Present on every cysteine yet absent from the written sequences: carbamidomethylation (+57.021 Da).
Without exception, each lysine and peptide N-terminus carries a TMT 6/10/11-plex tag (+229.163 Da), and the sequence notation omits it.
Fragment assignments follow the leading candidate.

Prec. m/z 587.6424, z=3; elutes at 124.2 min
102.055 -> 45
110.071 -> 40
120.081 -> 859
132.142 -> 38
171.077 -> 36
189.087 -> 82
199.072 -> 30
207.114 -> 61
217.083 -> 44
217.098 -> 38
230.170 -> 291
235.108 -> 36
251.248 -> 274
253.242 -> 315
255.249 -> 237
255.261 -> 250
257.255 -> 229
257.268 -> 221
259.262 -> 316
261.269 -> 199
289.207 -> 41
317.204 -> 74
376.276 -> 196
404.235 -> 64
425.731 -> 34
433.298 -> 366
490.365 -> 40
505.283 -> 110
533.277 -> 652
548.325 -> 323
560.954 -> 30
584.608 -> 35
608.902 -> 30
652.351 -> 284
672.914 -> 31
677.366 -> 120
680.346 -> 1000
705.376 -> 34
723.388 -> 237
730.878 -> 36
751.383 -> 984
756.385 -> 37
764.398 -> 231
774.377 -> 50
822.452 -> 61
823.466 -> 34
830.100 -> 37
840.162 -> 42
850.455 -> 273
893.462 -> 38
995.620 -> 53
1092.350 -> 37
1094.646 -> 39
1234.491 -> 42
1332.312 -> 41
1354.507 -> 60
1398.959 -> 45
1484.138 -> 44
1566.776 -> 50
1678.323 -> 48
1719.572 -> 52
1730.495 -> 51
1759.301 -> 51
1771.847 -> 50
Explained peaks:
ion	m/z
E immonium	102.055
F immonium	120.081
int. SE-CO	189.087
int. SE-H2O	199.072
int. FS-CO	207.114
int. SE	217.083
int. FS-H2O	217.098
cleaved tag	230.170
int. FS	235.108
a1	289.207
b1	317.204
y1	376.276
b2	404.235
y2	433.298
a3	505.283
b3	533.277
y3	548.325
a4	652.351
y4	677.366
b4	680.346
a5	723.388
b5	751.383
y5	764.398
a6	822.452
b6	850.455
y6-H2O	893.462
Candidate peptides:
#1 SSEFAVFSEDGK	99%
Mods: only the fixed ones
Elemental formula: C73[13C]8H123N15[15N]2O26
Theoretical neutral mass: 1759.9034 Da
Share of listed intensity explained: 67%
Bonds covered: 11 of 11
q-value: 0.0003
Precursor neutral mass: 1759.905 Da

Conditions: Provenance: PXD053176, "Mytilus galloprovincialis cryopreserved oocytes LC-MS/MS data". The biological material was derived from Mytilus galloprovincialis. Sample conditions: material: oocytes; multiplexed conditions: seawater control, DMSO 1.5 M, ethylene glycol 1.5 M, each cryoprotectant with flash freezing or monitored slow freezing; fraction: 4. The peptides come from proteins digested with trypsin. MS used: LTQ Orbitrap Elite.